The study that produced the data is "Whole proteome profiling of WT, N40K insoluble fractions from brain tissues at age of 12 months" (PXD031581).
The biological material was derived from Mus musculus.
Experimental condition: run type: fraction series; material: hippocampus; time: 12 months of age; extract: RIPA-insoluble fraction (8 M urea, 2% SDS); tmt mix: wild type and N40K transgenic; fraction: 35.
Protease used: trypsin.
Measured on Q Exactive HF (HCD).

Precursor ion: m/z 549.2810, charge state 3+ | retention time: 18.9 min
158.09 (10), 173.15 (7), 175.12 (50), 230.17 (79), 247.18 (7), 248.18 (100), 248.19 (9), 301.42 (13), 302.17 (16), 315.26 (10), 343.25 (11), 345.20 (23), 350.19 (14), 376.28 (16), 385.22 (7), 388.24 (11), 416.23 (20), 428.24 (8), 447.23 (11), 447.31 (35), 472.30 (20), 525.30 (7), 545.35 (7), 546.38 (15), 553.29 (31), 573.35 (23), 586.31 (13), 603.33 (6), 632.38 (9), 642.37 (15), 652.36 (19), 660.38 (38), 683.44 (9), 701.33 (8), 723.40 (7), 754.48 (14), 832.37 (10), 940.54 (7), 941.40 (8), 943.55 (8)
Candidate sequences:
#1 [TMT6plex]-IETSHMDGTNRR | 0.99
Modified residues: a TMT 6/10/11-plex tag on the N-terminus | Bonds covered: 6 of 11 | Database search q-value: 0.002 | From protein: Nidogen-1 (Nid1, P10493) | Location: 1088-1099 | Residues whose order the peaks leave open: H5-D7, G8-R11
Ions assigned: 175.12 (y1 +R) | 603.33 (y5) | 302.17 (y5²⁺) | 343.25 (b1 +[TMT6plex]-I) | 472.30 (b2 +E) | 573.35 (b3 +T) | 660.38 (b4 +S) | 158.09 (y1-NH3) | 428.24 (y3-NH3) | 586.31 (y5-NH3) | 701.33 (y6-NH3) | 832.37 (y7-NH3) | 642.37 (b4-H2O) | 315.26 (a1) | 545.35 (a3) | 632.38 (a4) | 230.17 (tag ion)